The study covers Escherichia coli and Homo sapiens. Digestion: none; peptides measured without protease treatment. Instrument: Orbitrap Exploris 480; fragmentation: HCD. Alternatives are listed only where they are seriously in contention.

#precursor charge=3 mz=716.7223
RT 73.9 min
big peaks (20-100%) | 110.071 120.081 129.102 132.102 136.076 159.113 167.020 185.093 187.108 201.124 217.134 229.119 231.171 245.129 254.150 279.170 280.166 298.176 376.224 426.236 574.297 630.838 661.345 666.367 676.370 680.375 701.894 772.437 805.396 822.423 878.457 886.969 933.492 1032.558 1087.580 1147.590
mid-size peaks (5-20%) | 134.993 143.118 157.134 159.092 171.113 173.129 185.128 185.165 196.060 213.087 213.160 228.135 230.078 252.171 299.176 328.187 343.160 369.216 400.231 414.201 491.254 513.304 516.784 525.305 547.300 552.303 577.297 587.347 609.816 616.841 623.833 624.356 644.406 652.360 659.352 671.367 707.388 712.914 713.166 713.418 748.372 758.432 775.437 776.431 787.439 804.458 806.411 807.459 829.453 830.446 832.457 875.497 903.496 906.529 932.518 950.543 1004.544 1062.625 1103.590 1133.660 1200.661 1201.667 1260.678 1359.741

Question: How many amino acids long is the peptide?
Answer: Residue count: 20.

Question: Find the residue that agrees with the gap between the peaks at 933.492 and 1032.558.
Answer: The spacing of 99.066 matches valine (V), whose residue mass is 99.068.

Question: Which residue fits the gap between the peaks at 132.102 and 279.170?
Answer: The peaks are 147.068 apart, matching phenylalanine (F) with residue mass 147.068.

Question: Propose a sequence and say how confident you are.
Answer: TRAAFNSGKVDIVAINDPFI (0.99)

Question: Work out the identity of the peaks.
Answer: 886.969: b17++, 376.224: y3, 120.081: Imm-F, 630.838: b12++, 680.375: b13++, 574.297: b11++, 279.170: y2, 132.102: y1, 878.457: b17-NH3++, 772.437: b15++, 805.396: b8, 933.492: b9, 1147.590: b11, 1032.558: b10, 661.345: b6, 748.372: b7, 829.453: b16++, 328.187: VDI internal, 516.784: b10++, 343.160: IND internal, 547.300: b5, 491.254: y4, 1260.678: b12, 400.231: b4, 414.201: AIND internal, 671.367: b13-H2O++, 1359.741: b13

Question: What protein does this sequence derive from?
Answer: Glyceraldehyde-3-phosphate dehydrogenase (GAPDH, P04406, Homo sapiens), residues 19 to 38.